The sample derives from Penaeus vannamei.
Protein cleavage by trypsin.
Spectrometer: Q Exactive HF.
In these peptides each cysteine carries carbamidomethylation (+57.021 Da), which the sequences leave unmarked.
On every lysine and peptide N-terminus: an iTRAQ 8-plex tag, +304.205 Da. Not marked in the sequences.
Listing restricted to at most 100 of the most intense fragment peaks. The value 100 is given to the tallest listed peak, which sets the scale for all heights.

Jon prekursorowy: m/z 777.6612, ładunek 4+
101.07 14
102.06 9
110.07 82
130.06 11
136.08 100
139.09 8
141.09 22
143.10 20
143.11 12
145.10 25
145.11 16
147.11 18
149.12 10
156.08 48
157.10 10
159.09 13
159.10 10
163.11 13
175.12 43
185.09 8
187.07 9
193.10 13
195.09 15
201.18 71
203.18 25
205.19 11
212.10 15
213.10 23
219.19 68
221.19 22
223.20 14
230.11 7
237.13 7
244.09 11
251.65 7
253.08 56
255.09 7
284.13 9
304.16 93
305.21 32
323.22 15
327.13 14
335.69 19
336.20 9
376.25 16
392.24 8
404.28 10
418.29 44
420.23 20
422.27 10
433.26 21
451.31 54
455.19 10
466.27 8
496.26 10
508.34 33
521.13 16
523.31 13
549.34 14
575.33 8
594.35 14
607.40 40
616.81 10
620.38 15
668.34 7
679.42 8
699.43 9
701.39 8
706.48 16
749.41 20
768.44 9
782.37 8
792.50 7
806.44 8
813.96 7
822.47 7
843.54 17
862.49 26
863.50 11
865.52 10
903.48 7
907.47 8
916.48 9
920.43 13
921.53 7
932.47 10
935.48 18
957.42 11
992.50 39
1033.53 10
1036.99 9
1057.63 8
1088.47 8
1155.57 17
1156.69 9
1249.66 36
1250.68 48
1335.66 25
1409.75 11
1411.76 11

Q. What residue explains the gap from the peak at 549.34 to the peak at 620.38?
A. A gap of 71.04 fits alanine (A), residue mass 71.04.

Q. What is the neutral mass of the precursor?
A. Computed: 3106.616 Da. Method: (m/z − 1.00728) × 4.

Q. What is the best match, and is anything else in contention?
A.
1. IMAEGEGYQTPNDGAIVDVHVVGK (confidence 0.99)

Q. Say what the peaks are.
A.
101.07 → Imm-Q
102.06 → Imm-E
110.07 → Imm-H
136.08 → Imm-Y
244.09 → GEG internal
327.13 → PND internal
418.29 → b1
422.27 → y5²⁺
451.31 → y1
455.19 → PNDGA internal
508.34 → y2
549.34 → b2
575.33 → y14³⁺
607.40 → y3
620.38 → b3
699.43 → y11²⁺
706.48 → y4
749.41 → b4
806.44 → b5
813.96 → y13²⁺
843.54 → y5
862.49 → y14²⁺
935.48 → b6
992.50 → b7
1057.63 → y7
1155.57 → b8
1156.69 → y8

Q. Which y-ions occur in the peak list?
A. y1, y2, y3, y4, y5, y7, y8, y11, y13 and y14.

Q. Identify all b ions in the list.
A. b1, b2, b3, b4, b5, b6, b7 and b8.

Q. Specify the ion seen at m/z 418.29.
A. m/z 418.29 corresponds to b1, i.e. the first residue (I), charge 1+.